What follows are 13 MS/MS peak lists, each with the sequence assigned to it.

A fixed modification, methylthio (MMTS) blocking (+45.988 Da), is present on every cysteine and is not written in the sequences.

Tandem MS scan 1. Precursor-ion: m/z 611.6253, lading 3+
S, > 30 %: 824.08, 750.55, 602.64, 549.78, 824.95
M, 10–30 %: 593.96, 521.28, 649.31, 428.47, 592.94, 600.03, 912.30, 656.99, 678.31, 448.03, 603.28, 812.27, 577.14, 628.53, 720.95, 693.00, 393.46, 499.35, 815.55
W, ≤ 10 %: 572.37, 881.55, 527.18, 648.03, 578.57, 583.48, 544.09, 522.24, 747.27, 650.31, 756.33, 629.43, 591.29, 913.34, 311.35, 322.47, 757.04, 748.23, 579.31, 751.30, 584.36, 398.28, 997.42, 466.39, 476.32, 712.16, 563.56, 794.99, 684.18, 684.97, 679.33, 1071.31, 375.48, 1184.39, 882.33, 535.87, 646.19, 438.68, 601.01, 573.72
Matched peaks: 521.28 y4+ | 522.24 y4+ isotope | 527.18 b9-H2O++ | 549.78 y13+++ | 572.37 y9++ | 577.14 b5+ | 592.94 b10++ | 648.03 b11-H2O++ | 649.31 y5+ | 650.31 y5+ isotope | 656.99 b11++ | 693.00 y11++ | 720.95 b12++ | 750.55 y12++ | 756.33 b13++ | 824.08 y13++ | 881.55 y14++ | 1071.31 b9+ | 1184.39 b10+
Likeliest peptide: ADFDQLHEDIQQAFR (firm, 99%)
Modifications: none
Formula: C80H117N23O27
Calculated mass: 1831.8489 Da
Taxon: Bemisia tabaci

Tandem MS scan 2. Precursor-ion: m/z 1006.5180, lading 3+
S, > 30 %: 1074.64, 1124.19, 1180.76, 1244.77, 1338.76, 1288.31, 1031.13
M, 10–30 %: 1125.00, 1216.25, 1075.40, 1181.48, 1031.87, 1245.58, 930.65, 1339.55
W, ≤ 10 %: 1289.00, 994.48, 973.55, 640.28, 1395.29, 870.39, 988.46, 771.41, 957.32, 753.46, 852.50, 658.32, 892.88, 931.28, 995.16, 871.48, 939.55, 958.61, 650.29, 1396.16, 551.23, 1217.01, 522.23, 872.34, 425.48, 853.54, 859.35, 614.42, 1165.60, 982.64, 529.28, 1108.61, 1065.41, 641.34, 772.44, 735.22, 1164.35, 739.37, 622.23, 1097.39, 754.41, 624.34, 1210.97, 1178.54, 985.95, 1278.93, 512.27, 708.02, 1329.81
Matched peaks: 522.23 y4+ | 640.28 b7-H2O+ | 641.34 b7-H2O+ isotope | 650.29 y5+ | 658.32 b7+ | 753.46 b8-H2O+ | 754.41 b8-H2O+ isotope | 771.41 b8+ | 772.44 b8+ isotope | 852.50 b9-H2O+ | 853.54 b9-H2O+ isotope | 870.39 b9+ | 871.48 b9+ isotope | 892.88 y25+++ | 930.65 y26+++ | 939.55 b10-H2O+ | 957.32 b10+ | 973.55 y17++ | 988.46 y8-H2O+ | 1031.13 y18++ | 1074.64 y19++ | 1124.19 y20++ | 1180.76 y21++ | 1216.25 y22++ | 1244.77 y23++ | 1288.31 y24++ | 1289.00 b25-NH3++ | 1338.76 y25++ | 1395.29 y26++
Likeliest peptide: EVITSGALVSDDLVVELISANLEKPECK (firm, 99%)
Modifications: only the fixed ones
Formula: C130H221N31O46S2
Calculated mass: 3016.5348 Da
Taxon: Bemisia tabaci

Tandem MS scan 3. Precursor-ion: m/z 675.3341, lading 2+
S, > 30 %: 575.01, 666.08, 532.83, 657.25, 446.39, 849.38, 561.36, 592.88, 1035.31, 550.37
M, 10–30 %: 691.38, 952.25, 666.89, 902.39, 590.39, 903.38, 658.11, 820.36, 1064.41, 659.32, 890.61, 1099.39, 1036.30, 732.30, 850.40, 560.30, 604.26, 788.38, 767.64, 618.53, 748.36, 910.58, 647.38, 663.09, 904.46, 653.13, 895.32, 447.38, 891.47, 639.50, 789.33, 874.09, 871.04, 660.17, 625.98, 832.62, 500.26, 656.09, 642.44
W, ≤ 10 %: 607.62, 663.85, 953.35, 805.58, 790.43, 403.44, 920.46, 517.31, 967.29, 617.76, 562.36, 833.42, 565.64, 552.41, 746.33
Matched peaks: 500.26 y4-NH3+ | 517.31 y4+ | 532.83 y9++ | 590.39 y10++ | 604.26 y5+ | 666.08 parent-H2O++ | 691.38 y6+ | 746.33 b7+ | 820.36 y7+ | 967.29 y8+ | 1064.41 y9+
Likeliest peptide: IGDPFESSTLQR (good, 90%)
Modifications: none
Formula: C58H92N16O21
Calculated mass: 1348.6623 Da

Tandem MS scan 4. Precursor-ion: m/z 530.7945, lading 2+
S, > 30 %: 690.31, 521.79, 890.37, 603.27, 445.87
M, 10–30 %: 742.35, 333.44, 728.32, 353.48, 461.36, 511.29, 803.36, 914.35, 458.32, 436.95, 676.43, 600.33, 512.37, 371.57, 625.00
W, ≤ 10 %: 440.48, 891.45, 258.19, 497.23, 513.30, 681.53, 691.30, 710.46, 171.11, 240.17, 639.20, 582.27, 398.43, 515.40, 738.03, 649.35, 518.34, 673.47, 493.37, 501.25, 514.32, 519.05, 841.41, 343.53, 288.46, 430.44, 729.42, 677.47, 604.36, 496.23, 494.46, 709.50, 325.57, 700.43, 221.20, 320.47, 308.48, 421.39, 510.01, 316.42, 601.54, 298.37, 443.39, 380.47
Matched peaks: 171.11 b2+ | 240.17 b3-H2O+ | 258.19 b3+ | 436.95 y8-H2O++ | 445.87 y8++ | 458.32 b5+ | 461.36 y3+ | 511.29 b6-H2O+ | 521.79 parent-H2O++ | 582.27 b7-H2O+ | 600.33 b7+ | 603.27 y5+ | 604.36 y5+ isotope | 690.31 y6+ | 691.30 y6+ isotope | 710.46 b8-H2O+ | 728.32 b8+ | 729.42 b8+ isotope | 803.36 y7+ | 890.37 y8+ | 891.45 y8+ isotope | 914.35 b9+
Likeliest peptide: GISLSAAQWK (firm, 99%)
Modifications: none
Formula: C48H77N13O14
Calculated mass: 1059.5713 Da
Taxon: Bemisia tabaci

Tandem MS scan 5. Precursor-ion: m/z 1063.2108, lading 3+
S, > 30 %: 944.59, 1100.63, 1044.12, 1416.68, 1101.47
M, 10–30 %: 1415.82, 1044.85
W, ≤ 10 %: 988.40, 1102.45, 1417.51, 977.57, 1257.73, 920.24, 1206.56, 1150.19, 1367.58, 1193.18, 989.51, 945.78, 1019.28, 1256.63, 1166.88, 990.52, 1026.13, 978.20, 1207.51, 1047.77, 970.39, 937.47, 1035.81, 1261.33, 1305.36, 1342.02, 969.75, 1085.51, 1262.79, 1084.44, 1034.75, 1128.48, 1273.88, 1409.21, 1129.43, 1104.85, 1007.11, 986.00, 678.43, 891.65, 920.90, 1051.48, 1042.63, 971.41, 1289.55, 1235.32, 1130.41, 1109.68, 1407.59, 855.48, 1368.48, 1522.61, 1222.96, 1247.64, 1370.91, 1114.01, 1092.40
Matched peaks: 944.59 y19++ | 988.40 b9+ | 989.51 b9+ isotope | 1044.12 y21++ | 1100.63 y22++ | 1150.19 y23++
Likeliest peptide: VSQFTNVLVIPTPGMTLQGGPASDVVGFNNK (good, 90%)
Modifications: none
Formula: C142H227N37O44S
Calculated mass: 3186.6383 Da
Taxon: Bemisia tabaci

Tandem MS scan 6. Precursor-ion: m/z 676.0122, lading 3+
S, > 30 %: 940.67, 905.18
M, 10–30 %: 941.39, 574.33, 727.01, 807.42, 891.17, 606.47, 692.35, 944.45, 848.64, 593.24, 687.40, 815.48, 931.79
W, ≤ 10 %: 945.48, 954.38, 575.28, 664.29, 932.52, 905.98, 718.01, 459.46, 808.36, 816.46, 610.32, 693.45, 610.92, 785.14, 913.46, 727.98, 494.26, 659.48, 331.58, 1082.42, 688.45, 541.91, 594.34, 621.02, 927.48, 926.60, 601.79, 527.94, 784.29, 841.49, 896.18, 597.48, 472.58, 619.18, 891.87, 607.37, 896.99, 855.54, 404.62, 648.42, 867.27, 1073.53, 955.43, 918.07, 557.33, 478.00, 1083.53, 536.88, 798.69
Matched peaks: 494.26 b4+ | 536.88 y9++ | 541.91 b9++ | 557.33 y5-NH3+ | 574.33 y5+ | 593.24 b5+ | 594.34 b5+ isotope | 606.47 b10++ | 610.32 y10++ | 687.40 y6+ | 688.45 y6+ isotope | 692.35 b6+ | 693.45 b6+ isotope | 727.01 b12++ | 807.42 b7+ | 808.36 b7+ isotope | 815.48 y7+ | 848.64 b14++ | 905.18 b15++ | 931.79 b16-H2O++ or b16-NH3++ | 940.67 b16++ | 944.45 y8+ | 945.48 y8+ isotope | 954.38 b8+ | 955.43 b8+ isotope
Likeliest peptide: HQEVVVDFQEQLDQLAK (firm, 99%)
Modifications: none
Formula: C89H140N24O30
Calculated mass: 2025.0167 Da
Taxon: Bemisia tabaci

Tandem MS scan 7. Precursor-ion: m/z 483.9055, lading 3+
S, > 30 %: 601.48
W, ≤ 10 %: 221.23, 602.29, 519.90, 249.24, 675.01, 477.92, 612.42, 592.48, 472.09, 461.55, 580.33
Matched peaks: 221.23 a2+ | 249.24 b2+ | 477.92 parent-H2O+++ | 519.90 y9++ | 601.48 y10++ | 675.01 y11++
Likeliest peptide: TFYATFATEDRK (good, 90%)
Modifications: none
Formula: C66H96N16O21
Calculated mass: 1448.6936 Da
Taxon: Bemisia tabaci

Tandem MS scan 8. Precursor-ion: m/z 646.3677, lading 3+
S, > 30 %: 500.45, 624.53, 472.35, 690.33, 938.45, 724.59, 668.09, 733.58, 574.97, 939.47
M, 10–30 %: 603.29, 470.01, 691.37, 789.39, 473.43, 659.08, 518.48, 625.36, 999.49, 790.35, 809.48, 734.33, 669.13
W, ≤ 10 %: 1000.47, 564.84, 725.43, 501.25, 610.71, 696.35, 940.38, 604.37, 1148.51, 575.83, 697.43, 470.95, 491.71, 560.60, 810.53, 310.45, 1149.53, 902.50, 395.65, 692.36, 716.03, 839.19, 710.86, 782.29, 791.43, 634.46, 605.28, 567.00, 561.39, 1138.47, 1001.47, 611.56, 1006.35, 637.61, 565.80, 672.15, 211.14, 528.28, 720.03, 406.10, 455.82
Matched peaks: 470.01 b8++ | 472.35 y4+ | 473.43 y4+ isotope | 500.45 y9++ | 518.48 b9++ | 564.84 y10++ | 574.97 b10++ | 603.29 y5+ | 604.37 y5+ isotope | 624.53 b11++ | 659.08 b12-H2O++ | 668.09 b12++ | 690.33 y6+ | 691.37 y6+ isotope | 696.35 b6+ | 724.59 b13-H2O++ | 733.58 b13++ | 789.39 y7+ | 790.35 y7+ isotope | 809.48 b7+ | 810.53 b7+ isotope | 902.50 y8+ | 938.45 b8+ | 939.47 b8+ isotope | 999.49 y9+ | 1000.47 y9+ isotope | 1148.51 b10+ | 1149.53 b10+ isotope
Likeliest peptide: RPLSELLEPLVSMPISR (firm, 99%)
Modifications: none
Formula: C86H149N23O25S
Calculated mass: 1936.0816 Da
Taxon: Bemisia tabaci

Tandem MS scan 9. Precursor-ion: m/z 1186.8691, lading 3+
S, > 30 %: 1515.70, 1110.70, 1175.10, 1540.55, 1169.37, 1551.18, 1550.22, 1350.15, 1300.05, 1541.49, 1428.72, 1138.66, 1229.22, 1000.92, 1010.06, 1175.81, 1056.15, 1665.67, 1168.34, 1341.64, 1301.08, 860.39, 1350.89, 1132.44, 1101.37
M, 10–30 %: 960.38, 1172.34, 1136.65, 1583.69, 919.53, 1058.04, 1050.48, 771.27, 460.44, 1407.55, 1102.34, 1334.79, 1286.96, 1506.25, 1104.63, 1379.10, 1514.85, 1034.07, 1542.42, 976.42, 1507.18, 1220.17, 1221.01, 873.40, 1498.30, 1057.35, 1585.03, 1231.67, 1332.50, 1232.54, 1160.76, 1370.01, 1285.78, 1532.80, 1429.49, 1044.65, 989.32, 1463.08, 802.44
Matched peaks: 802.44 y8+ | 860.39 b7+ | 873.40 y9+ | 960.38 y10+ | 976.42 y19++ | 989.32 b8+ | 1000.92 b18-H2O++ | 1010.06 b18++ | 1034.07 b28+++ | 1056.15 y30+++ | 1101.37 y21++ | 1110.70 y31+++ | 1132.44 b20++ | 1136.65 y22++ | 1168.34 y12+ | 1220.17 y24-H2O++ | 1229.22 y24++ | 1231.67 b22++ | 1285.78 y25++ | 1300.05 b23++ | 1350.15 y26++ | 1370.01 b25-H2O++ | 1379.10 b25++ | 1407.55 y27++ | 1428.72 b26++ | 1506.25 y29-H2O++ | 1540.55 y15+ | 1541.49 y15+ isotope | 1550.22 b28++ | 1583.69 y30++ | 1665.67 b15+ or y31++
Likeliest peptide: TQYHSQDELGQASYGHSEPFQAHSAVQDAAGNK (firm, 99%)
Modifications: none
Formula: C151H220N46O55
Calculated mass: 3557.5832 Da
Taxon: Bemisia tabaci

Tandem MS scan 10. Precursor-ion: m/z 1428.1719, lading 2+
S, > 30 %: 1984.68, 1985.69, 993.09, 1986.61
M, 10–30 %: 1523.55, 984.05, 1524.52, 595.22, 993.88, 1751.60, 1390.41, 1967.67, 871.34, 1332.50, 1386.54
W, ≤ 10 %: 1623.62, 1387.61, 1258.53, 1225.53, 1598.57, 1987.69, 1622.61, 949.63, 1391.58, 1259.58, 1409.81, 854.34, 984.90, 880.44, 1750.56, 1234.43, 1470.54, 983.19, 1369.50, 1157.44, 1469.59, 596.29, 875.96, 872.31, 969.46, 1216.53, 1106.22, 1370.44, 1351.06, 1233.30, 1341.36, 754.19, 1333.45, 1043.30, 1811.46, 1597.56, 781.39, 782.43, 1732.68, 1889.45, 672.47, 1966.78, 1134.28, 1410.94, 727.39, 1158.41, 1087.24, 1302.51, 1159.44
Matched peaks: 595.22 y5+ | 596.29 y5+ isotope | 781.39 y7+ | 871.34 b8+ | 872.31 b8+ isotope | 875.96 y16++ | 880.44 y8+ | 984.05 y18-H2O++ | 993.09 y18++ | 1043.30 y9+ | 1087.24 b10-H2O+ | 1157.44 y10+ | 1158.41 y10+ isotope | 1225.53 y22++ | 1233.30 b12+ | 1258.53 y11+ | 1259.58 y11+ isotope | 1332.50 b13+ | 1333.45 b13+ isotope | 1386.54 y12+ | 1387.61 y12+ isotope | 1469.59 b14+ | 1470.54 b14+ isotope | 1523.55 y13+ | 1524.52 y13+ isotope | 1597.56 b15+ | 1622.61 y14+ | 1732.68 y16-H2O+ | 1966.78 y18-H2O+ | 1984.68 y18+ | 1985.69 y18+ isotope
Likeliest peptide: VGSYSYVDPHGAVHQTNYVADSLGYR (firm, 99%)
Modifications: none
Formula: C127H183N35O41
Calculated mass: 2854.3311 Da
Taxon: Bemisia tabaci

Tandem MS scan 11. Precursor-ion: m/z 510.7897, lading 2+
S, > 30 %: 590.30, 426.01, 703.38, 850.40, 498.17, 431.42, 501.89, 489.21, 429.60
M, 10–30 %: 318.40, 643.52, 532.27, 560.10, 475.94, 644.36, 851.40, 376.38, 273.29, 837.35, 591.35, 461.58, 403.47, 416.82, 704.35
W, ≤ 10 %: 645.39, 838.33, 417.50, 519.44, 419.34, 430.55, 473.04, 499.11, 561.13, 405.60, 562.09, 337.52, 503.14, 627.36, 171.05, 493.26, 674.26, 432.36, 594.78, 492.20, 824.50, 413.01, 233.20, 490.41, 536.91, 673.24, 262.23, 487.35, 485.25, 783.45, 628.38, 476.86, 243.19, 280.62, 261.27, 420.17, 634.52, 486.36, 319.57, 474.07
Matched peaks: 171.05 b2+ | 262.23 y2+ | 416.82 y7-H2O++ | 426.01 y7++ | 489.21 y4+ | 490.41 y4+ isotope | 501.89 parent-H2O++ | 532.27 b5+ | 590.30 y5+ | 591.35 y5+ isotope | 627.36 b6-H2O+ | 628.38 b6-H2O+ isotope | 645.39 b6+ | 703.38 y6+ | 704.35 y6+ isotope | 850.40 y7+ | 851.40 y7+ isotope
Likeliest peptide: GLFITINDK (firm, 99%)
Modifications: none
Formula: C47H77N11O14
Calculated mass: 1019.5651 Da
Taxon: Bemisia tabaci

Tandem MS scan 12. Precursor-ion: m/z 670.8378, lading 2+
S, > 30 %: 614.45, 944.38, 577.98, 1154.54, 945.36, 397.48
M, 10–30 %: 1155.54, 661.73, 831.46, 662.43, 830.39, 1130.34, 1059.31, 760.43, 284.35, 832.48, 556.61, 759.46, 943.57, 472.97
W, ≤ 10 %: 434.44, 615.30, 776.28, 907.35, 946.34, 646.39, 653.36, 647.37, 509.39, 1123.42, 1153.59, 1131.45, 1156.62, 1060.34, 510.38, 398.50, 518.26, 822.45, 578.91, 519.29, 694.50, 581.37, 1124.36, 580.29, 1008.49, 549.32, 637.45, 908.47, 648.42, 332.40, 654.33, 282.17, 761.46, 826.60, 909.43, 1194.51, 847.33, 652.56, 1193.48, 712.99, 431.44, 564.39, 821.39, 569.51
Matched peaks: 282.17 b3+ | 472.97 y9++ | 549.32 y5+ | 614.45 y12++ | 661.73 parent-H2O++ | 776.28 y7+ | 830.39 y8-NH3+ | 847.33 y8+ | 907.35 b9+ | 908.47 b9+ isotope | 944.38 y9+ | 945.36 y9+ isotope | 1059.31 y10+ | 1060.34 y10+ isotope | 1123.42 b11+ | 1124.36 b11+ isotope | 1130.34 y11+ | 1131.45 y11+ isotope | 1194.51 b12+
Likeliest peptide: LPADPANLDSEAK (firm, 99%)
Modifications: none
Formula: C57H93N15O22
Calculated mass: 1339.6620 Da

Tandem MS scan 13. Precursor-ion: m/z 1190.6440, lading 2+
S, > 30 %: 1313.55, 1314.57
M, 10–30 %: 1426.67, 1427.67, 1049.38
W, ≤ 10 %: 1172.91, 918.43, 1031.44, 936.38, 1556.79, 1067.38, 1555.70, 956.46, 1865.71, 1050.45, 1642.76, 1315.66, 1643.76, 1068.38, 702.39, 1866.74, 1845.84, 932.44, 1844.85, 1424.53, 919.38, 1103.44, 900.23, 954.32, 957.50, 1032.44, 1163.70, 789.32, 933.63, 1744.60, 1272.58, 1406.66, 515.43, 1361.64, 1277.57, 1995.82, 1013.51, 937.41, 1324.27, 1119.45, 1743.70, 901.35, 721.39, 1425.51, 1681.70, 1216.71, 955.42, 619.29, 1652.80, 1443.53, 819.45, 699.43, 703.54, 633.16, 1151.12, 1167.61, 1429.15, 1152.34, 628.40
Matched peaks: 936.38 b9-H2O+ | 937.41 b9-H2O+ isotope | 954.32 b9+ | 955.42 b9+ isotope | 956.46 y10+ | 957.50 y10+ isotope | 1049.38 b10-H2O+ | 1050.45 b10-H2O+ isotope | 1067.38 b10+ | 1068.38 b10+ isotope | 1103.44 y11+ | 1277.57 b12+ | 1313.55 y13+ | 1314.57 y13+ isotope | 1406.66 b13-H2O+ | 1424.53 b13+ | 1425.51 b13+ isotope | 1426.67 y14+ | 1427.67 y14+ isotope | 1555.70 y15+ | 1556.79 y15+ isotope | 1642.76 y16+ | 1643.76 y16+ isotope | 1681.70 b16+ | 1844.85 y18+ | 1845.84 y18+ isotope | 1865.71 b18+ | 1866.74 b18+ isotope
Likeliest peptide: SVVSYTTSEIPLFSVAAIEAAPK (good, 90%)
Modifications: none
Formula: C109H174N24O35
Calculated mass: 2379.2573 Da
Taxon: Bemisia tabaci

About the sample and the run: Derived from Bemisia tabaci. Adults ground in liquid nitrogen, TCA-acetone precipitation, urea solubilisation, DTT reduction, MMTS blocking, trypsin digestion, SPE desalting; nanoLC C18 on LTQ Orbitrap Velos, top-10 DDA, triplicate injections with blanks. The peptides result from digestion with trypsin. The data come from LTQ Orbitrap Velos. The fragment scans are low resolution (about ±0.5 m/z).